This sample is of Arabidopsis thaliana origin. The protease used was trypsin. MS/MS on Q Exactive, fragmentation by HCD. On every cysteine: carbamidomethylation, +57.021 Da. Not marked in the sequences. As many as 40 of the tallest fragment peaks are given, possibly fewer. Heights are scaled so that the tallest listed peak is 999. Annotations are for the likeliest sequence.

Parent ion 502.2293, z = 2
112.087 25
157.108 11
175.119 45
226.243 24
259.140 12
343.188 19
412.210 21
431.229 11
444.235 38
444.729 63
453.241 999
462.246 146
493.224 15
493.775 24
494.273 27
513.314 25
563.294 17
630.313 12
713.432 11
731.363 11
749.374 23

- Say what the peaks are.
  453.241 [prec-H3PO4++], 175.119 [y1+], 494.273 [y4+], 112.087 [immonium R-NH3], 749.374 [y6-H3PO4+], 412.210 [b3-H3PO4+], 343.188 [b2+], 563.294 [y5-H3PO4+], 493.224 [prec-H2O++], 259.140 [y2-NH3+], 630.313 [b5-H3PO4+], 157.108 [y1-H2O+], 731.363 [b6-H3PO4+]

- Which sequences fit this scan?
  RWS[Phospho]FATR
Confidence in the match: 99%
Also possible: none